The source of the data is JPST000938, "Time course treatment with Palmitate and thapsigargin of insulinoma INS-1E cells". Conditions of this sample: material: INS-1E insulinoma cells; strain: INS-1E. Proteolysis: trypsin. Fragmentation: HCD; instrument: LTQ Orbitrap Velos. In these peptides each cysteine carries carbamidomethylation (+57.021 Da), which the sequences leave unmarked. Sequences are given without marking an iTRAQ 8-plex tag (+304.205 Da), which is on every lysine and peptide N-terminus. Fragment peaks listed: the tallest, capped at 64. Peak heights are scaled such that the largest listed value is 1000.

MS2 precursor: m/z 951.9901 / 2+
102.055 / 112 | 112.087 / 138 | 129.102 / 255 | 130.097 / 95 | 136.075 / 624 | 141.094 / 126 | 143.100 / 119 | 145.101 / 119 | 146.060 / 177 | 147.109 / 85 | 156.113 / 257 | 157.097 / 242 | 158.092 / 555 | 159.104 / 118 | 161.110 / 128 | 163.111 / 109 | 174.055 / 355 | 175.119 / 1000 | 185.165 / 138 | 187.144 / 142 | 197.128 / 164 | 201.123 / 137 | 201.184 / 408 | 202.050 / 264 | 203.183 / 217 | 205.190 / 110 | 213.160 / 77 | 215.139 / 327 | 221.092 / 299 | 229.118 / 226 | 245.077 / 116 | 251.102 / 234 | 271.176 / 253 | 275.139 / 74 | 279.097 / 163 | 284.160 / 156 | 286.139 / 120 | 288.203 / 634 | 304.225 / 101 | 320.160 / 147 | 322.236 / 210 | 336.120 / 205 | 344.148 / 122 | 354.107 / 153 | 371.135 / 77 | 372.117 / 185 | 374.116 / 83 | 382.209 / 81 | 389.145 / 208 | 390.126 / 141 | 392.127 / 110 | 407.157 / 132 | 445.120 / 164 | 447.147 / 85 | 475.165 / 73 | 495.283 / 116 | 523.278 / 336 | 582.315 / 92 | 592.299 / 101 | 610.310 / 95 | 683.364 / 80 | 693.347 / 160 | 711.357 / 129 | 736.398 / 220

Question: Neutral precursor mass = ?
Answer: Evaluating 2 × (m/z − 1.00728) gives 1901.966 Da.

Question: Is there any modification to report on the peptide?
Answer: Yes; dioxidation on W1.

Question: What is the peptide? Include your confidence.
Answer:
1) W[Dioxidation]STLVEDYGVELR (0.90)

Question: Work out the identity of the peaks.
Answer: 102.055 [imm. E]; 112.087 [imm. R-NH3]; 136.075 [imm. Y]; 158.092 [y1-NH3+]; 175.119 [y1+]; 271.176 [y2-NH3+]; 286.139 [internal GVE]; 288.203 [y2+]; 320.160 [internal YGV]; 336.120 [internal DYG]; 344.148 [internal VED]; 495.283 [a1+]; 523.278 [b1+]; 582.315 [a2+]; 592.299 [b2-H2O+]; 610.310 [b2+]; 683.364 [a3+]; 693.347 [b3-H2O+]; 711.357 [b3+]; 736.398 [y6+]